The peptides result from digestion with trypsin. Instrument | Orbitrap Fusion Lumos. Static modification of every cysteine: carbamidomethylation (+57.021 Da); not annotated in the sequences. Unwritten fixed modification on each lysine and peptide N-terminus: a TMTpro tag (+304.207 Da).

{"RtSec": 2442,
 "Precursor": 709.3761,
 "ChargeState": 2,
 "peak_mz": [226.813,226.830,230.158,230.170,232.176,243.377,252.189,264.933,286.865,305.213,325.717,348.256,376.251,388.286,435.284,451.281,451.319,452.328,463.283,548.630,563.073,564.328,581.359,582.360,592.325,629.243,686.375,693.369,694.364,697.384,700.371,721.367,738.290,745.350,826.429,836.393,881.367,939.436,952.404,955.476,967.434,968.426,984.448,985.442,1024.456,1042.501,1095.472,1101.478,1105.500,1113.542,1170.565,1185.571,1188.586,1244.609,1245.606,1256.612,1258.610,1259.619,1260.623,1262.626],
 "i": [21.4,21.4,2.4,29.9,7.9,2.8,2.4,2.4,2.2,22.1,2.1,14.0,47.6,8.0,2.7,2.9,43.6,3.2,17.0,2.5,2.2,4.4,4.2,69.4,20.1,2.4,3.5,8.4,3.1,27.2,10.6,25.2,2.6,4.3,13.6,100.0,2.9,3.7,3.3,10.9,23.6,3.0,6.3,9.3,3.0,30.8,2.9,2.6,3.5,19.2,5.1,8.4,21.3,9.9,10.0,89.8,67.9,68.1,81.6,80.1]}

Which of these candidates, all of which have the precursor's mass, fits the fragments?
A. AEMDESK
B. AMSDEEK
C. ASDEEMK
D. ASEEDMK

The answer is D.

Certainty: 0.99
Fragment assignments: 451.319 y1, 582.360 y2, 697.384 y3, 826.429 y4, 955.476 y5, 1042.501 y6, 376.251 b1, 463.283 b2, 592.325 b3, 721.367 b4, 836.393 b5, 967.434 b6, 348.256 a1, 435.284 a2, 564.328 a3, 693.369 a4, 939.436 a6, 700.371 precursor-H2O^2+, 305.213 whole tag